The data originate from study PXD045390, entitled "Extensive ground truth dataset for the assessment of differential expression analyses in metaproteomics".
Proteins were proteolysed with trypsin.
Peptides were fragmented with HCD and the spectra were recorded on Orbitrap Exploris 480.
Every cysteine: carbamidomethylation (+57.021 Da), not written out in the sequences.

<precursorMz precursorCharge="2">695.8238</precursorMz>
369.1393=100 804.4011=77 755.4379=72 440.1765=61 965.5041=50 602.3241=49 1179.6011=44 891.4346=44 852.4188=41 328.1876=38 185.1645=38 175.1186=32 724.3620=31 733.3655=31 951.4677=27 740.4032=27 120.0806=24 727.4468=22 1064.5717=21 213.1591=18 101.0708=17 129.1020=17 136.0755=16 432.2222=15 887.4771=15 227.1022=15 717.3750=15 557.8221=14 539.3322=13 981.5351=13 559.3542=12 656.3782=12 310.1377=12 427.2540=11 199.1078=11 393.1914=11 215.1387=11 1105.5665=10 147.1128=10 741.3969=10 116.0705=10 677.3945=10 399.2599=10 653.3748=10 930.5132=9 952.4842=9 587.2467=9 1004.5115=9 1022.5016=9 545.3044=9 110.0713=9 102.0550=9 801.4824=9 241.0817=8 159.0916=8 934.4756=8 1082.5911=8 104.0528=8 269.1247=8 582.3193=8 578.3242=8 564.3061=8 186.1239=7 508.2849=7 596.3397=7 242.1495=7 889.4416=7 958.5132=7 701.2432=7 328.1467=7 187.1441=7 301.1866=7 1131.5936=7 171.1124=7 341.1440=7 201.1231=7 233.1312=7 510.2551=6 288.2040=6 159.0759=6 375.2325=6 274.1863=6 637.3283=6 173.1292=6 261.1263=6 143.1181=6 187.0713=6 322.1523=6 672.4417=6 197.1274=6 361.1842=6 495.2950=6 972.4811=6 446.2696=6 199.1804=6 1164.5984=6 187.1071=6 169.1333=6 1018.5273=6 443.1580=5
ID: [Gln->pyro-Glu]-QEQAFSNPLAM[Oxidation]R
How sure: 99%
Alternative assignments: none close
Chemical formula: C59H91N17O20S; Theoretical neutral mass: 1389.6347 Da; Error: -1.2 ppm; Share of listed intensity explained: 32%; Backbone bonds with an ion: 8 of 11; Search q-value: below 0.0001; Neutral mass: 1389.633 Da; Residues the ladder does not order: Q1-E2, N7-L9
Labelled peaks:
imm(Q): 101.0708
imm(E): 102.0550
imm(M): 104.0528
imm(F): 120.0806
y1: 175.1186
b2: 241.0817
y2: 322.1523
a3: 341.1440
b3: 369.1393
y3: 393.1914
b4: 440.1765
y5-CH4SO: 539.3322
b5: 587.2467
y6-CH4SO: 653.3748
y6: 717.3750
y7-CH4SO: 740.4032
y7: 804.4011
y8-CH4SO: 887.4771
y8: 951.4677
y9-CH4SO: 958.5132
y9: 1022.5016
Probably co-isolated: VLDVLQSEGYIR/2 at m/z 696.38, with b2 213.1591, y2 288.2040, b3 328.1876, b4 427.2540, y4 508.2849, y5 637.3283, y6 724.3620, y7 852.4188, y8 965.5041, y9 1064.5717, y10 1179.6011